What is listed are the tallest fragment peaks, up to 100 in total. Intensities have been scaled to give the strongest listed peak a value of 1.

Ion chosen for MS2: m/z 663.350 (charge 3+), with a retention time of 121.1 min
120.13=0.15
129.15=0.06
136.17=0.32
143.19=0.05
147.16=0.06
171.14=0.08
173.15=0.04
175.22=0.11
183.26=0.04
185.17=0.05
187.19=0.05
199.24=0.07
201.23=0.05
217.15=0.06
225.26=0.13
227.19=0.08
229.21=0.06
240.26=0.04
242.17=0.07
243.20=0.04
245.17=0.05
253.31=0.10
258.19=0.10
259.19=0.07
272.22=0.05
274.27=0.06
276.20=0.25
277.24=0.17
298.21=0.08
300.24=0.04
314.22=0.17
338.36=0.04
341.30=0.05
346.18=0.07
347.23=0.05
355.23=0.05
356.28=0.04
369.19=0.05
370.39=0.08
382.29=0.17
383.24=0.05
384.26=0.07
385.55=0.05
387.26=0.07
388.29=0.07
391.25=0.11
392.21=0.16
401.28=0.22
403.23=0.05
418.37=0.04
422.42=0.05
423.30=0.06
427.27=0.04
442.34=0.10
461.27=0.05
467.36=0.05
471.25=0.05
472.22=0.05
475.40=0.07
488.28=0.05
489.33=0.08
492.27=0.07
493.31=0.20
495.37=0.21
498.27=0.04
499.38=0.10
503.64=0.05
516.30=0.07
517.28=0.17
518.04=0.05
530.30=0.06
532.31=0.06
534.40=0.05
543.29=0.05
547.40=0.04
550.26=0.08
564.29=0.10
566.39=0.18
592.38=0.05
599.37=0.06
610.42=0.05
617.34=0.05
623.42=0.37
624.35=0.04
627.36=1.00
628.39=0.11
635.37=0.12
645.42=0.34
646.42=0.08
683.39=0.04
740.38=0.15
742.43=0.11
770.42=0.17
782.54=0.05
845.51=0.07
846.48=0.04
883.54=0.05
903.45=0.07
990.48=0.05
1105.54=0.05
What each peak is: [(175.22, "y1"), (401.28, "y3"), (530.30, "y4"), (627.36, "y5"), (314.22, "y5^2"), (740.38, "y6"), (903.45, "y7"), (990.48, "y8"), (1105.54, "y9"), (683.39, "y11^2"), (253.31, "b2"), (382.29, "b3"), (495.37, "b4"), (566.39, "b5"), (623.42, "b6"), (770.42, "b7"), (883.54, "b8"), (442.34, "b8^2"), (384.26, "y3-17"), (225.26, "a2"), (120.13, "immonium F"), (136.17, "immonium Y"), (624.35, "b6 isotope"), (628.39, "y5 isotope")]
Possible identities: {"(+26)-IIELAGFLDSYIPEPER": "fairly confident"}
PTMs: an acetaldehyde adduct on the N-terminus; Monoisotopic mass: 1987.0302 Da; Share of listed intensity explained: 43%

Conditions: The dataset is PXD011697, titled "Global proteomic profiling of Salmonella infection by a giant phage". Sample: Salmonella phage SPN3US. Experimental condition: material: cells; medium: M9CA medium with glucose. The enzyme used for digestion was trypsin. Note that the instrument was Orbitrap Fusion Lumos. Fragment masses are of low resolution, good to about 0.5 m/z.